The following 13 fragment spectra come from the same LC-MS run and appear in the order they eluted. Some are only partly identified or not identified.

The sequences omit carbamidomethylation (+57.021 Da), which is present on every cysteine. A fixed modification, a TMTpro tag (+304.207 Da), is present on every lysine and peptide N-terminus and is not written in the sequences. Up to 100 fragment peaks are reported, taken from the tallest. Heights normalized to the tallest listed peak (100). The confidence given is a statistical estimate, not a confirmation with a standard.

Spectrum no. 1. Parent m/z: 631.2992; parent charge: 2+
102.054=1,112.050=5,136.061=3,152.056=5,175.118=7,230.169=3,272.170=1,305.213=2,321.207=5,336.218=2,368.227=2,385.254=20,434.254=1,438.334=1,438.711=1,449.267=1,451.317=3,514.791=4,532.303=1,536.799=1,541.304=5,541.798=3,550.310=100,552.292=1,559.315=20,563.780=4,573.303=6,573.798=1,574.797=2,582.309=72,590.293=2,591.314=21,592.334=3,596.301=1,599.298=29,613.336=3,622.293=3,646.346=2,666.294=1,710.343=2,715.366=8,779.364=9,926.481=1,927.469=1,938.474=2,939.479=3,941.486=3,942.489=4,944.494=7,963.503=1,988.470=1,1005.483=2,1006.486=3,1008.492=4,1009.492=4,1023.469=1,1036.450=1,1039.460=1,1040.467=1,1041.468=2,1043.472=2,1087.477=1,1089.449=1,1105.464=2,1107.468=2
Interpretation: M[+15.9949]SGNS[+79.9663]LPR
Certainty: 55%
Ions assigned: {"y1": 175.118, "y2": 272.170, "cleaved tag": 305.213, "y3-17": 368.227, "y3": 385.254, "b3-64": 532.303, "precursor-98^2+": 582.309, "b3": 596.301, "precursor-64^2+": 599.298, "precursor-18^2+": 622.293, "b4-64": 646.346, "y5": 666.294, "b4": 710.343, "b5-98": 779.364, "b7": 1087.477}

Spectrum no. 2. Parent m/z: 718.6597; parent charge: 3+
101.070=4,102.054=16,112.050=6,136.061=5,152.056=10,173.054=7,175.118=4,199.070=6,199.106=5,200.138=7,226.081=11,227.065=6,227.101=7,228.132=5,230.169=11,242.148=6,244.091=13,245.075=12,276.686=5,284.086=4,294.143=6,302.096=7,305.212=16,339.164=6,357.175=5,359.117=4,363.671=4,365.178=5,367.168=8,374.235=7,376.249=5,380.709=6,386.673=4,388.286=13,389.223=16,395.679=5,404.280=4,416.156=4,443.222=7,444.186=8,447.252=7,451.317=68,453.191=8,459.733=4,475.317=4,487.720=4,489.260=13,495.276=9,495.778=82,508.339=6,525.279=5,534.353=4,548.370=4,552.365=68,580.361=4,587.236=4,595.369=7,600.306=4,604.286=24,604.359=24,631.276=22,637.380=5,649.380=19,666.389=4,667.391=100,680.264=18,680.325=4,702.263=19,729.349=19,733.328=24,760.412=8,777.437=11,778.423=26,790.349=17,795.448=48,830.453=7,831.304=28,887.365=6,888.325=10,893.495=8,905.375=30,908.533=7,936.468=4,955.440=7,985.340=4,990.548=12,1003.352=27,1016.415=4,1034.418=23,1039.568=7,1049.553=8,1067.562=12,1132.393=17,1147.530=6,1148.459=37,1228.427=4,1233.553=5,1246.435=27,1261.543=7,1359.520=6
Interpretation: S[+79.9663]DDEGDENLQDTK
Certainty: 99%
Ions assigned: {"Imm-Q": 101.070, "Imm-E": 102.054, "int(GD)": 173.054, "int(NL-28)": 200.138, "int(EN-18)": 226.081, "int(DE-18)": 227.065, "int(NL)": 228.132, "int(LQ)": 242.148, "int(EN)": 244.091, "int(DE)": 245.075, "y2^2+": 276.686, "int(DEG-18)": 284.086, "int(DEG)": 302.096, "cleaved tag": 305.212, "int(ENL-18)": 339.164, "int(ENL)": 357.175, "int(DEN)": 359.117, "y4-18^2+": 389.223, "y1": 451.317, "b2-98": 489.260, "y2-18": 534.353, "y2": 552.365, "b2": 587.236, "b3-98": 604.286, "y3-18": 649.380, "y3": 667.391, "b3": 702.263, "b4-98": 733.328, "y4-18": 777.437, "y4-17": 778.423, "b5-98": 790.349, "y4": 795.448, "b4": 831.304, "b5": 888.325, "b6-98": 905.375, "y5": 908.533, "b6-18": 985.340, "b6": 1003.352, "b7-98": 1034.418, "b7": 1132.393, "b8-98": 1148.459, "b8-18": 1228.427, "b8": 1246.435, "b9-98": 1261.543, "b9": 1359.520}

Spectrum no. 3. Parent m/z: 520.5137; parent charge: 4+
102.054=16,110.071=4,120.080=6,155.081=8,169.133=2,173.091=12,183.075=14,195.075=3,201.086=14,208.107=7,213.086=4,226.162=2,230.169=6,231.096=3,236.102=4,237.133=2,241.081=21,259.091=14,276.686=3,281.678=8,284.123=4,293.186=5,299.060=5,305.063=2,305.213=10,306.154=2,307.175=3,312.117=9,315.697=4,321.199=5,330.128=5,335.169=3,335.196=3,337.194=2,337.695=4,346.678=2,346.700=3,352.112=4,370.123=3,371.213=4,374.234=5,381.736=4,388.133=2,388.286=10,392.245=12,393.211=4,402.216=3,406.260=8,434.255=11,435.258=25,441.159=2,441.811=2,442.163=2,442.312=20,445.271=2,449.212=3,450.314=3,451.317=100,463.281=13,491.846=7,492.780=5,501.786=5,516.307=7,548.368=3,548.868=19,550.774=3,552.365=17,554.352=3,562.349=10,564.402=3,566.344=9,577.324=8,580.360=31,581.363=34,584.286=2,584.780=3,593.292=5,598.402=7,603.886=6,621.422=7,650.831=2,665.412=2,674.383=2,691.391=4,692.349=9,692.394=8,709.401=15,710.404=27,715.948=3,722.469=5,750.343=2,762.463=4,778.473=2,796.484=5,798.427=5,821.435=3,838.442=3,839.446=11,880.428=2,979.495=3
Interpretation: SANDSTVHS[+79.9663]PFTK
Certainty: 99%
Ions assigned: {"Imm-H": 110.071, "Imm-F": 120.080, "y1^2+": 226.162, "y2^2+": 276.686, "cleaved tag": 305.213, "b1": 392.245, "b2-18": 445.271, "y1": 451.317, "b2": 463.281, "y6-98^2+": 501.786, "y6^2+": 550.774, "y2": 552.365, "b3": 577.324, "b9-98^2+": 593.292, "y8^2+": 650.831, "b4": 692.349, "y4-18": 778.473, "y4": 796.484, "b6": 880.428, "b7": 979.495}

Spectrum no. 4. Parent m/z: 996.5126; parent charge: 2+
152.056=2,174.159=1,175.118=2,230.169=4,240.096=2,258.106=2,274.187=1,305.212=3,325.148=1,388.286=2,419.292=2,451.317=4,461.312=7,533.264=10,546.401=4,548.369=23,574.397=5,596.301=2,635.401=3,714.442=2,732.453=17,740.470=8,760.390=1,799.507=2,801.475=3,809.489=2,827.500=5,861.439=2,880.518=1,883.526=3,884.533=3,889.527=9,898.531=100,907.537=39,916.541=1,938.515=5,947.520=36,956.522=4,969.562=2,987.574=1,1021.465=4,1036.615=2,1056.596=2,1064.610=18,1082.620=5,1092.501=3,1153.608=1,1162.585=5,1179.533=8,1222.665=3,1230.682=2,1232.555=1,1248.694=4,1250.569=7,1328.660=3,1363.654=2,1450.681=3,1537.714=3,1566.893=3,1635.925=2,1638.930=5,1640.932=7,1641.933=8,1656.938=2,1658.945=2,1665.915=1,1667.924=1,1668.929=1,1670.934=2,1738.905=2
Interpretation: RLPS[+79.9663]SPAS[+79.9663]PSPK
Certainty: 90%
Alternatives: RLPSS[+79.9663]PAS[+79.9663]PSPK (5%)
These differ only in where the modification sits.
Ions assigned (first sequence): {"cleaved tag": 305.212, "y1": 451.317, "b1": 461.312, "a2": 546.401, "y2": 548.369, "b2": 574.397, "y3": 635.401, "y4-18": 714.442, "y4": 732.453, "b4-98": 740.470, "y5-98": 801.475, "b5-98": 827.500, "precursor-98^2+": 947.520, "y7-98": 969.562, "y8-98": 1056.596, "b8-98": 1162.585}

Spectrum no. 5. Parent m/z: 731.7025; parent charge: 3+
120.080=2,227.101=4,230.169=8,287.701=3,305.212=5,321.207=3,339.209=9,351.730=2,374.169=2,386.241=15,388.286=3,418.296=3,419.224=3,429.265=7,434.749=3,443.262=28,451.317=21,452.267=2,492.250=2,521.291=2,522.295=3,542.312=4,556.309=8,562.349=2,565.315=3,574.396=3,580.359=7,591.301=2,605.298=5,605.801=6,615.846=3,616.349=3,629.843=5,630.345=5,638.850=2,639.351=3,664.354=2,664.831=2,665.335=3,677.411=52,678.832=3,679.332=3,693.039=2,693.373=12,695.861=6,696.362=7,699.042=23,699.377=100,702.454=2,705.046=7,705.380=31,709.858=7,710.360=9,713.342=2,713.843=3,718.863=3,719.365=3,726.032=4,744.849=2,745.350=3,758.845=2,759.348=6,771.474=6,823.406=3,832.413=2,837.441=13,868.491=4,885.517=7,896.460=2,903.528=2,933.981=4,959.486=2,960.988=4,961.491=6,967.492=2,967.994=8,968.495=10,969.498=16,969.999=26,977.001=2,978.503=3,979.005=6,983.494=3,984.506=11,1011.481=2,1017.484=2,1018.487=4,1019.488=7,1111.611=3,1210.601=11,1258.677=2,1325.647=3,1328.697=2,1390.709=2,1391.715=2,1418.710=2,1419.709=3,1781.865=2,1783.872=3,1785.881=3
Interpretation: LRQS[+79.9663]NPEFCPEK
Certainty: 99%
Ions assigned: {"Imm-F": 120.080, "int(PE)": 227.101, "b2^2+": 287.701, "cleaved tag": 305.212, "y3^2+": 339.209, "b3^2+": 351.730, "int(PEF)": 374.169, "b4-98^2+": 386.241, "b1": 418.296, "y4^2+": 419.224, "b5-98^2+": 443.262, "y1": 451.317, "b5^2+": 492.250, "b7-98^2+": 556.309, "y2-18": 562.349, "b2": 574.396, "y2": 580.359, "b7^2+": 605.298, "y7^2+": 605.801, "b8-98^2+": 629.843, "b8-98^2+ iso1": 630.345, "y3": 677.411, "b8^2+": 678.832, "b8^2+ iso1": 679.332, "precursor-98^3+": 699.042, "b3": 702.454, "b9-98^2+": 709.858, "b9-98^2+ iso1": 710.360, "precursor-17^3+": 726.032, "b9^2+": 758.845, "b4-98": 771.474, "y4": 837.441, "b5-98": 885.517, "b5": 983.494, "y5": 984.506, "b7-98": 1111.611, "y7": 1210.601, "b8-98": 1258.677, "b9-98": 1418.710, "b9-98 iso1": 1419.709}

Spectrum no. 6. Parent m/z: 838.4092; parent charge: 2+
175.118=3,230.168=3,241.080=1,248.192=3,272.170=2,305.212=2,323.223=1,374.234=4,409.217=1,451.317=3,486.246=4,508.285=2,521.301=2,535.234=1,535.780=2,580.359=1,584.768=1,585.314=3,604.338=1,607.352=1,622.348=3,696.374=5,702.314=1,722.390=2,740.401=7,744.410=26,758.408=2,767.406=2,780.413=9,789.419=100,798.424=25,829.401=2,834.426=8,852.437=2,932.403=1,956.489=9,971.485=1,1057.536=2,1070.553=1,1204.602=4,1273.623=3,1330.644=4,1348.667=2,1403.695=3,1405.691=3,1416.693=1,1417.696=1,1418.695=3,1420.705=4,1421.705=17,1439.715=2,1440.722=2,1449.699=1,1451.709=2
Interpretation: S[+79.9663]FTPDHVVYAR
Certainty: 99%
Ions assigned: {"y1": 175.118, "cleaved tag": 305.212, "y3": 409.217, "b6-98^2+": 486.246, "y4": 508.285, "b2-98": 521.301, "b6^2+": 535.234, "b7-98^2+": 535.780, "b7^2+": 584.768, "b8-98^2+": 585.314, "y5": 607.352, "b3-98": 622.348, "b3-18": 702.314, "y6": 744.410, "precursor-98^2+": 789.419, "precursor-18^2+": 829.401, "b5-98": 834.426, "b5": 932.403, "y8": 956.489, "b6-98": 971.485, "y9": 1057.536, "b7-98": 1070.553, "y10": 1204.602}

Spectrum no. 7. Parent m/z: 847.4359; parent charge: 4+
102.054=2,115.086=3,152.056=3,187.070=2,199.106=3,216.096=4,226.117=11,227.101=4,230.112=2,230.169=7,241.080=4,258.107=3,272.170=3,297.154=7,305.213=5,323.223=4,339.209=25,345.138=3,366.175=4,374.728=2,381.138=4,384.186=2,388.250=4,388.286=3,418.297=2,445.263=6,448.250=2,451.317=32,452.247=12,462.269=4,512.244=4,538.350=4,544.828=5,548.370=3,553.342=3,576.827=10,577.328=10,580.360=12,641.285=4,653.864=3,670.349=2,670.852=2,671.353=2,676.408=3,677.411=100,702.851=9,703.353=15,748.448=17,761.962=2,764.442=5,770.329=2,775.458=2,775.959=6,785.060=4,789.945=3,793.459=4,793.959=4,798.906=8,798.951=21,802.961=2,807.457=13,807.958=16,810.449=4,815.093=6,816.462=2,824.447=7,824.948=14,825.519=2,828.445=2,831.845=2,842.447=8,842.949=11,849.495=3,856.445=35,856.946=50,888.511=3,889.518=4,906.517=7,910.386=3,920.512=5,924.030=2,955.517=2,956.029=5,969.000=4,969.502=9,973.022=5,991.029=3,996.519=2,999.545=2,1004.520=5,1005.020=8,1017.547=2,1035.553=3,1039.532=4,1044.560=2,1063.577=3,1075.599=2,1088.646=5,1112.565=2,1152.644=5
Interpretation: M[+15.9949]PALRPPS[+79.9663]PGPPLPQASQEEGTAPEK
Certainty: 95%
Ions assigned: {"Imm-E": 102.054, "int(EG)": 187.070, "int(PE-28)": 199.106, "int(SQ)": 216.096, "int(PQ)": 226.117, "int(PE)": 227.101, "int(GTA)": 230.112, "int(QE)": 258.107, "int(PQA)": 297.154, "cleaved tag": 305.213, "y3^2+": 339.209, "int(SQE)": 345.138, "y4^2+": 374.728, "int(PQAS)": 384.186, "b5^2+": 445.263, "y1": 451.317, "b1": 452.247, "int(PGPPL)": 462.269, "int(PQASQ)": 512.244, "b8-98^2+": 576.827, "b8-98^2+ iso1": 577.328, "y2": 580.360, "int(PQASQE)": 641.285, "b10-98^2+": 653.864, "y3": 677.411, "b10^2+": 702.851, "b10^2+ iso1": 703.353, "y4": 748.448, "b13-98^2+": 807.457, "b13-98^2+ iso1": 807.958, "b5-64": 825.519, "y5": 849.495, "b13^2+": 856.445, "b13^2+ iso1": 856.946, "y6-18": 888.511, "b5": 889.518, "y6": 906.517, "b15^2+": 969.000, "b15^2+ iso1": 969.502, "b16^2+": 1004.520, "b16^2+ iso1": 1005.020, "y7-18": 1017.547, "y7": 1035.553, "b8-98": 1152.644}

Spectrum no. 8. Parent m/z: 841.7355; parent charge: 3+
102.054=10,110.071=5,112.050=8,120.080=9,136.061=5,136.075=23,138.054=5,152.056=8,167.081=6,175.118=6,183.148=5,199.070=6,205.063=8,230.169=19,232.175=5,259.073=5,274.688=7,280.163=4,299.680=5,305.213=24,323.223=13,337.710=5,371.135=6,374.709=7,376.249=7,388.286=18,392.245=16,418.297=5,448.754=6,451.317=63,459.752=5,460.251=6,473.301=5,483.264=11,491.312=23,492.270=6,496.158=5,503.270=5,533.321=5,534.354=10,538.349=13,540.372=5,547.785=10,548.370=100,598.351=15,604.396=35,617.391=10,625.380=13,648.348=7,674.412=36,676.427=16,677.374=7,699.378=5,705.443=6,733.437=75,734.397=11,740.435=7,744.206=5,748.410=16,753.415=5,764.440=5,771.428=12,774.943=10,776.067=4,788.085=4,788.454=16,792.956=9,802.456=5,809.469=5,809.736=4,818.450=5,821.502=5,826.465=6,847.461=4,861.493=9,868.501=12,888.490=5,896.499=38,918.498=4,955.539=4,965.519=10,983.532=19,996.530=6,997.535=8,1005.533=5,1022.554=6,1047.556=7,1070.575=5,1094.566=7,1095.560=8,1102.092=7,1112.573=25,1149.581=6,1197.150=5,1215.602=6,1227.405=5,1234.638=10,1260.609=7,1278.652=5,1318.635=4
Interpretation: SVLEYSEM[+15.9949]GSSFNGS[+79.9663]PK
Certainty: 99%
Ions assigned: {"Imm-E": 102.054, "Imm-F": 120.080, "Imm-Y": 136.075, "int(M[+15.9949]G)": 205.063, "y2^2+": 274.688, "cleaved tag": 305.213, "y4-98^2+": 337.710, "b1": 392.245, "y1": 451.317, "b2-18": 473.301, "b2": 491.312, "y2": 548.370, "b3": 604.396, "y3-98": 617.391, "y4-98": 674.412, "a4": 705.443, "b4": 733.437, "y5-98": 788.454, "a5": 868.501, "b5": 896.499, "a6": 955.539, "b6-18": 965.519, "b6": 983.532, "y7-98": 1022.554, "b7-18": 1094.566, "b7-18 iso1": 1095.560, "b7": 1112.573}

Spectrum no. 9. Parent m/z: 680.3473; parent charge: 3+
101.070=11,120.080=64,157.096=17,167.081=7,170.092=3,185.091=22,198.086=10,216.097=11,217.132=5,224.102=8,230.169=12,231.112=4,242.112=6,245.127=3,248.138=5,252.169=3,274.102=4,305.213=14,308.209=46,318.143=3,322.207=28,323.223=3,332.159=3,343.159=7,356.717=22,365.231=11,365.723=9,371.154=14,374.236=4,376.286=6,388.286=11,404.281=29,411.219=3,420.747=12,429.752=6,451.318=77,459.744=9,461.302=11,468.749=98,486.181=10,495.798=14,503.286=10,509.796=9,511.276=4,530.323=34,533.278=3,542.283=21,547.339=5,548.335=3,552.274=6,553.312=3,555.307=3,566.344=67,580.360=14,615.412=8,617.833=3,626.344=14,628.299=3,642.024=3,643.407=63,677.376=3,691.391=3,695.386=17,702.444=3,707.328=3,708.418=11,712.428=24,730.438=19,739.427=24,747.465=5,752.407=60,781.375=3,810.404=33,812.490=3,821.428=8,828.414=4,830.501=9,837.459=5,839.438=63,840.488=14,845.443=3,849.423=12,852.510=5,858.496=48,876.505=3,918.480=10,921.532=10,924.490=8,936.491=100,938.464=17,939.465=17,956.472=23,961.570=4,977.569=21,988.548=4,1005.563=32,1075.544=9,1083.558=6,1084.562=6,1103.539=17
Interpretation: VGS[+79.9663]LSQFPSGEDK
Certainty: 99%
Ions assigned: {"Imm-Q": 101.070, "Imm-F": 120.080, "int(PS-28)": 157.096, "int(PS-18)": 167.081, "int(PS)": 185.091, "int(SQ-18)": 198.086, "int(SQ)": 216.097, "int(FP-28)": 217.132, "int(PSG-18)": 224.102, "int(PSG)": 242.112, "int(FP)": 245.127, "int(SGE)": 274.102, "cleaved tag": 305.213, "int(FPS)": 332.159, "int(PSGE)": 371.154, "a1": 376.286, "b1": 404.281, "y5-18^2+": 411.219, "y1": 451.318, "y6-18^2+": 459.744, "b2": 461.302, "y6^2+": 468.749, "int(PSGED)": 486.181, "b3-98": 530.323, "y7-18^2+": 533.278, "y7^2+": 542.283, "y2-18": 548.335, "y2": 566.344, "b3": 628.299, "b4-98": 643.407, "y3-18": 677.376, "y3": 695.386, "b5-98": 730.438, "y4": 752.407, "b5-18": 810.404, "y5-18": 821.428, "b5": 828.414, "y5": 839.438, "b6-98": 858.496, "y6-18": 918.480, "y6": 936.491, "b6-18": 938.464, "b6-18 iso1": 939.465, "b6": 956.472, "b7-98": 1005.563, "a7": 1075.544, "y7": 1083.558, "y7 iso1": 1084.562, "b7": 1103.539}

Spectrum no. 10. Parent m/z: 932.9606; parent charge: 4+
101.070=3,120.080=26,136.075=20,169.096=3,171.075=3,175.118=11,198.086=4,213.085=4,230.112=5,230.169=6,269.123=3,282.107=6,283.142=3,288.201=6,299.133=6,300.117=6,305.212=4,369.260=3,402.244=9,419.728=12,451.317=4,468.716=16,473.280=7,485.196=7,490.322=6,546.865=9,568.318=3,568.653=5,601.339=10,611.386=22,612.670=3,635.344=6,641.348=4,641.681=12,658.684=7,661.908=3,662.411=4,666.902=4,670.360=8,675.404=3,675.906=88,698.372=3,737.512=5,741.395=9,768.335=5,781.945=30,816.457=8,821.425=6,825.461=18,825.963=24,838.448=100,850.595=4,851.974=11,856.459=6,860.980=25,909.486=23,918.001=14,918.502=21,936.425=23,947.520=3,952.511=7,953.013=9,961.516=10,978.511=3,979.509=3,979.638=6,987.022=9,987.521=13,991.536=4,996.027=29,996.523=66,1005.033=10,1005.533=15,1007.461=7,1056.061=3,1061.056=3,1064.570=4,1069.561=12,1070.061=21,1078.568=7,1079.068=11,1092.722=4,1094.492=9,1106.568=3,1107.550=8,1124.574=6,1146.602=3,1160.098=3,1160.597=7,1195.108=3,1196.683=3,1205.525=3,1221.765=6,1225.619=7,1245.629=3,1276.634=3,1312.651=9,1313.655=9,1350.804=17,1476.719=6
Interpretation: KLELEEPDSANSSFYSTQSAPAS[+79.9663]QANLR
Certainty: 99%
Ions assigned: {"Imm-Q": 101.070, "Imm-F": 120.080, "Imm-Y": 136.075, "int(AP)": 169.096, "y1": 175.118, "int(PD)": 213.085, "int(TQ)": 230.112, "int(PDS-18)": 282.107, "y2": 288.201, "int(PDS)": 300.117, "cleaved tag": 305.212, "b1^2+": 369.260, "y3": 402.244, "y8-98^2+": 419.728, "y8^2+": 468.716, "y4": 473.280, "int(PDSAN)": 485.196, "b3^2+": 490.322, "b4^2+": 546.865, "y5": 601.339, "b5^2+": 611.386, "b6-18^2+": 666.902, "y6-98": 670.360, "b6^2+": 675.906, "b1": 737.512, "y7-98": 741.395, "y6": 768.335, "b8^2+": 781.945, "b9-18^2+": 816.457, "b9^2+": 825.461, "b9^2+ iso1": 825.963, "y8-98": 838.448, "b2": 850.595, "b10-18^2+": 851.974, "b10^2+": 860.980, "y9-98": 909.486, "b11^2+": 918.001, "b11^2+ iso1": 918.502, "y8": 936.425, "b12-18^2+": 952.511, "b12-18^2+ iso1": 953.013, "b12^2+": 961.516, "b3": 979.638, "b13-18^2+": 996.027, "y10-98": 996.523, "b13^2+": 1005.033, "b13^2+ iso1": 1005.533, "y9": 1007.461, "b14-18^2+": 1069.561, "b14-17^2+": 1070.061, "b14^2+": 1078.568, "b14^2+ iso1": 1079.068, "b4": 1092.722, "y10": 1094.492, "y11-98": 1124.574, "b15^2+": 1160.098, "b15^2+ iso1": 1160.597, "b16-17^2+": 1195.108, "y11-17": 1205.525, "b5": 1221.765, "y12-98": 1225.619, "b17-17^2+": 1245.629, "y13-98": 1312.651, "y13-98 iso1": 1313.655, "b6": 1350.804}

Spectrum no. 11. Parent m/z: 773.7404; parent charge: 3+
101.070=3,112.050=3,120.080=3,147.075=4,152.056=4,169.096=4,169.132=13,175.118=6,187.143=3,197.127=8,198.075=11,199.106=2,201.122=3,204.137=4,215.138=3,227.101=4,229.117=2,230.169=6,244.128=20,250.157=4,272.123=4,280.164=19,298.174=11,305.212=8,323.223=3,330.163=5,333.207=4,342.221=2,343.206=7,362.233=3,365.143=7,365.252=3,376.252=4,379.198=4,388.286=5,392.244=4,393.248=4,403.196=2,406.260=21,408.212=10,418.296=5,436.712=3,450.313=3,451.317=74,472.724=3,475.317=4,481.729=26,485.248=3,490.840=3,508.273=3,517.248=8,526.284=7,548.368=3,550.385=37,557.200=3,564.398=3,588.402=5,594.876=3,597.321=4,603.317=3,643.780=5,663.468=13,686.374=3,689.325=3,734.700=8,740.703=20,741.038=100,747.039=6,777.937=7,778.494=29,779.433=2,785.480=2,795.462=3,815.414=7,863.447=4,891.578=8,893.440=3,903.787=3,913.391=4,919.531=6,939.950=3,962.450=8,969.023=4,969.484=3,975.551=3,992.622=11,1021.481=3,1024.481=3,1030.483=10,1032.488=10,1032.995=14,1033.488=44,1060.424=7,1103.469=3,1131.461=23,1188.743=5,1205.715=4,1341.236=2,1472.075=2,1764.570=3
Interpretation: TPS[+79.9663]NEM[+15.9949]APVTIDLVK
Certainty: 95%
Ions assigned: {"int(PVT-18)": 280.164, "int(PVT)": 298.174, "cleaved tag": 305.212, "int(TID)": 330.163, "b1": 406.260, "y1": 451.317, "a2": 475.317, "int(PVTID)": 526.284, "y2": 550.385, "y8^2+": 594.876, "y3": 663.468, "b4-98": 686.374, "y4": 778.494, "b5-98": 815.414, "y5": 891.578, "b5": 913.391, "b6-98": 962.450, "y6": 992.622, "b7-98": 1033.488, "b6": 1060.424, "a7": 1103.469, "b7": 1131.461, "y8": 1188.743}

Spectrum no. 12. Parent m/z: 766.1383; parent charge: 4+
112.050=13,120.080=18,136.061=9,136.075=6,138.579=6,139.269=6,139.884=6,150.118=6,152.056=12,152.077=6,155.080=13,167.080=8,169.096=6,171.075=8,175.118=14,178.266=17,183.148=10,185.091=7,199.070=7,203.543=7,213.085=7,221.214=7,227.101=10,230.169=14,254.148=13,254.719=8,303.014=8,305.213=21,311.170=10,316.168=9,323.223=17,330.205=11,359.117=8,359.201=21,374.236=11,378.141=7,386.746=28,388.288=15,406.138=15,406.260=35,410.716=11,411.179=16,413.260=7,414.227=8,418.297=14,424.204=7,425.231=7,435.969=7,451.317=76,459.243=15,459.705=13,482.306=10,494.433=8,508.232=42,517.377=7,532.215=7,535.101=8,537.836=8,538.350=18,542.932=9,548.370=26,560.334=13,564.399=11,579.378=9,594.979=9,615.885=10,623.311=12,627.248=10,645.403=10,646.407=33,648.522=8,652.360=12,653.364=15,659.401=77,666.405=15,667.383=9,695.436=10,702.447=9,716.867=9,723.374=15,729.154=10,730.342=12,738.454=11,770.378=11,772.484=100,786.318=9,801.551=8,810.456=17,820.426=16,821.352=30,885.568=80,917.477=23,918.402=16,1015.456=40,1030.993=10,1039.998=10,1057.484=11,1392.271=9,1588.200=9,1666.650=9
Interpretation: TPGVLLPGVGGPSAFGM[+15.9949]TSPPPPTS[+79.9663]PSR
Certainty: 80%
Alternatives: TPGVLLPGVGGPSAFGM[+15.9949]TSPPPPT[+79.9663]SPSR (10%)
These differ only in where the modification sits.
Ions assigned (first sequence): {"Imm-F": 120.080, "int(PG)": 155.080, "int(PS-18)": 167.080, "y1": 175.118, "int(PS)": 185.091, "int(PGV)": 254.148, "cleaved tag": 305.213, "int(PGVG)": 311.170, "y3": 359.201, "b1": 406.260, "y8-98^2+": 410.716, "y7^2+": 411.179, "y9-98^2+": 459.243, "y8^2+": 459.705, "y9^2+": 508.232, "b3": 560.334, "y5": 627.248, "b4": 659.401, "y7-98": 723.374, "b5": 772.484, "y8-98": 820.426, "y7": 821.352, "b6": 885.568, "y9-98": 917.477, "y8": 918.402, "y9": 1015.456, "y22-98^2+": 1039.998}

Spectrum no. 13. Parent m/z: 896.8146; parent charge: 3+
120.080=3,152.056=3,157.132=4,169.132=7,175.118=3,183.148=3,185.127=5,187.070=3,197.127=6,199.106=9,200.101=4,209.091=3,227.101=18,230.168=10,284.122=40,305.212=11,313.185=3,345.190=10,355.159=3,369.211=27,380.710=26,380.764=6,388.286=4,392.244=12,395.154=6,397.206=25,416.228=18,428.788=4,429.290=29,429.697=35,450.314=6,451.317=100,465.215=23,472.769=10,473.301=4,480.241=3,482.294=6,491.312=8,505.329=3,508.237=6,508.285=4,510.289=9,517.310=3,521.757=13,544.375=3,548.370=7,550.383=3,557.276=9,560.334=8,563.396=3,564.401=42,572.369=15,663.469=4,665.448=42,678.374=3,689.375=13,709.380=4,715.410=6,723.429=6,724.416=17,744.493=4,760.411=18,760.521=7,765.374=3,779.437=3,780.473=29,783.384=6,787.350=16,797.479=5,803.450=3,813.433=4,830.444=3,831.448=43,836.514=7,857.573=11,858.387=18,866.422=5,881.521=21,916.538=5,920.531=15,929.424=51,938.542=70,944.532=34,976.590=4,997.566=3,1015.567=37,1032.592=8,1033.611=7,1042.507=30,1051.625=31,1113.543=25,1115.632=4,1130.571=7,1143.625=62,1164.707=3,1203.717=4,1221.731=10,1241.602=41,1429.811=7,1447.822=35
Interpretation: SVS[+79.9663]EAALAQPEGLLGTDTLK
Certainty: 98%
Ions assigned: {"int(AL-28)": 157.132, "int(AL)": 185.127, "int(EG)": 187.070, "int(PE-28)": 199.106, "int(AQ)": 200.101, "int(PE-18)": 209.091, "int(PE)": 227.101, "int(PEG)": 284.122, "cleaved tag": 305.212, "int(LAQ)": 313.185, "int(QPE)": 355.159, "b1": 392.244, "int(PEGL)": 397.206, "y1": 451.317, "b2-18": 473.301, "b2": 491.312, "int(PEGLL)": 510.289, "y7-18^2+": 517.310, "b3-98": 560.334, "y2": 564.401, "y3": 665.448, "b4-98": 689.375, "y11-18^2+": 715.410, "y11^2+": 724.416, "b5-98": 760.411, "y12-18^2+": 779.437, "y4": 780.473, "b4": 787.350, "b6-98": 831.448, "b5": 858.387, "y5": 881.521, "y6-18": 920.531, "b6": 929.424, "y6": 938.542, "b7-98": 944.532, "b8-98": 1015.567, "y7-18": 1033.611, "b7": 1042.507, "y7": 1051.625, "b8": 1113.543, "b9-98": 1143.625, "y8": 1164.707, "y9-18": 1203.717, "y9": 1221.731, "b9": 1241.602, "y11-18": 1429.811, "y11": 1447.822}

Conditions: Conditions of this sample: fraction: 1. Protein cleavage by trypsin. Note that fragmentation was by HCD.